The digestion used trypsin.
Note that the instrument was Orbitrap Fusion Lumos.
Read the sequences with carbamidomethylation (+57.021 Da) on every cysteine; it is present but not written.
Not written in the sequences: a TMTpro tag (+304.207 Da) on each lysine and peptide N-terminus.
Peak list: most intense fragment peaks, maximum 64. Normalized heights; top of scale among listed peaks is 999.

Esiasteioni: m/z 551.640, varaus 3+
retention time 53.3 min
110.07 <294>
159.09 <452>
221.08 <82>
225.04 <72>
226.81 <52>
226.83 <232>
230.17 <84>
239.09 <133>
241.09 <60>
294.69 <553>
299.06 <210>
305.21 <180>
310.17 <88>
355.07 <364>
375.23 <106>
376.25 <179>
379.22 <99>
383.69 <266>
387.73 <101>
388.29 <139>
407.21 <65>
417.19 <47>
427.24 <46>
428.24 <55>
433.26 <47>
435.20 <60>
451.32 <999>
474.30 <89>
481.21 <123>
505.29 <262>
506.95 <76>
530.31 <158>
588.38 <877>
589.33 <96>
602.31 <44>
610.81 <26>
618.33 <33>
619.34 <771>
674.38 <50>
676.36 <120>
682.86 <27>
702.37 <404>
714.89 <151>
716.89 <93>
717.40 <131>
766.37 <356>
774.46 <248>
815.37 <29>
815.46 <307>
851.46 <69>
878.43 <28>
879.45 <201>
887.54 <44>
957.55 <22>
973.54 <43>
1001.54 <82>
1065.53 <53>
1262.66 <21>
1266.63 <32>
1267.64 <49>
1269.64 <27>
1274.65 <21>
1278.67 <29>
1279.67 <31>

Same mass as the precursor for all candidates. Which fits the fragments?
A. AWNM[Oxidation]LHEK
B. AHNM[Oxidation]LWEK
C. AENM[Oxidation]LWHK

C

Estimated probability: 0.99
Identified fragments:
y1	451.32
y2	588.38
y2(2+)	294.69
y3	774.46
y3(2+)	387.73
y4	887.54
b1	376.25
b2	505.29
b3	619.34
b4	766.37
b5	879.45
b6	1065.53
y3-NH3(2+)	379.22
b3-NH3	602.31
b4-CH4SO	702.37
b5-CH4SO	815.46
b6-CH4SO	1001.54
a5	851.46
precursor-CH4SO(3+)	530.31
immonium H	110.07
immonium W	159.09
whole tag	305.21